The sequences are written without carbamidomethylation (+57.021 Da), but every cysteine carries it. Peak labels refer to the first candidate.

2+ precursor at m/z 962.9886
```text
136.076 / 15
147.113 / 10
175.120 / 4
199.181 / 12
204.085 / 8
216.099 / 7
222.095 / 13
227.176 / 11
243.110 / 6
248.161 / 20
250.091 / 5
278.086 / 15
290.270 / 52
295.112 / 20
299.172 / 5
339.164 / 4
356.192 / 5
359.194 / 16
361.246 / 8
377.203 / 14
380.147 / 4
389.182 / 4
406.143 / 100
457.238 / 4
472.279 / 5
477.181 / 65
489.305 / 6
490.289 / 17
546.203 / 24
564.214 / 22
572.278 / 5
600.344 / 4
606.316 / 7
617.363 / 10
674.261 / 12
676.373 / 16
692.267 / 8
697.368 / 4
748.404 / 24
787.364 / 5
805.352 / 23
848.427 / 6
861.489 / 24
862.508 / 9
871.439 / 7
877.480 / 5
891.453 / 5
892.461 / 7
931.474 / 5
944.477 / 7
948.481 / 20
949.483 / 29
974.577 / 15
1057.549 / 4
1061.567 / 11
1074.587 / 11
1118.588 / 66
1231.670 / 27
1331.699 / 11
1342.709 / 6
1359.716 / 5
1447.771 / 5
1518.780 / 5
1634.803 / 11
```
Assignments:
136.076: imm. Y
147.113: y1
199.181: a2
227.176: b2
361.246: y3
472.279: y4-NH3
489.305: y4
617.363: y5
748.404: y6
805.352: b7-H2O
861.489: y7
974.577: y8
1331.699: y11
Proposed sequence: ILM[Oxidation]GYDNQIIMQQTLK, probability 98%
PTMs: oxidation on M3 | Calculated monoisotopic mass: 1923.9798 Da | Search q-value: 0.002 | Stretches of unproven order: M3-Y5, D6-Q8, T14-L15

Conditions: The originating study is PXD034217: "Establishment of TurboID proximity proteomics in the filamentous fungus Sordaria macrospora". Organism of origin: Sordaria macrospora. Conditions of this sample: material: mycelium; medium: Sordaria Westergaard's medium with 50 nM biotin and 40 mg/L arginine; time: 4 days growth; treatment: biotin boost 10 µM, 30 min; extract: biotin affinity purification (Strep-Tactin). Protease for the digest: trypsin. The measurements were made on Q Exactive HF. These are deconvoluted peaks, so an ion of higher charge, the precursor included, can appear at its 1+ m/z.